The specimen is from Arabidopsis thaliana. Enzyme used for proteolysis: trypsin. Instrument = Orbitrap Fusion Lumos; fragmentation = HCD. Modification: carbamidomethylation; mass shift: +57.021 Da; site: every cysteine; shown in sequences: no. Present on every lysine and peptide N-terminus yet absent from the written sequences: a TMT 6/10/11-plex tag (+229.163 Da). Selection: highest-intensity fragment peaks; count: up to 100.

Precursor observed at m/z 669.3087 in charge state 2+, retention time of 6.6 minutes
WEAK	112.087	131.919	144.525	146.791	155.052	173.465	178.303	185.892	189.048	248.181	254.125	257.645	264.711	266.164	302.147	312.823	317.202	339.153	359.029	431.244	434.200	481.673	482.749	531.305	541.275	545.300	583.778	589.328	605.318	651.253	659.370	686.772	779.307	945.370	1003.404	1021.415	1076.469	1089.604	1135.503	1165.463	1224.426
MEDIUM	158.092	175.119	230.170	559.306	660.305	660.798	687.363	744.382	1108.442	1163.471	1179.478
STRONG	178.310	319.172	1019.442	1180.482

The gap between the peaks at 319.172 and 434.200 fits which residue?
A residue mass of 115.027, that of aspartate (D), matches the observed gap of 115.028.

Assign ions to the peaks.
175.12 (y1); 319.17 (y3); 434.20 (y4); 651.25 (y6); 779.31 (y7); 1021.42 (y9); 317.20 (b1); 431.24 (b2); 559.31 (b3); 687.36 (b4); 744.38 (b5); 1019.44 (b7); 1076.47 (b8); 158.09 (y1-NH3); 302.15 (y3-NH3); 1003.40 (y9-H2O); 531.31 (a3); 659.37 (a4); 660.31 (parent-H2O++); 660.80 (parent-NH3++); 112.09 (imm. R-NH3); 230.17 (cleaved tag)

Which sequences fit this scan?
SNQQGCDGSR
How sure: 0.99
Could also be: none

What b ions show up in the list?
b1, b2, b3, b4, b5, b7 and b8.

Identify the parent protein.
Glutamine-dependent NAD(+) synthetase (At1g55090, Q9C723), residues 229 to 238.

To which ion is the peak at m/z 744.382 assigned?
The ion observed at m/z 744.382 is b5. It represents the first 5 residues (SNQQG), charge 1+.

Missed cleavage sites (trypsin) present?
It has none.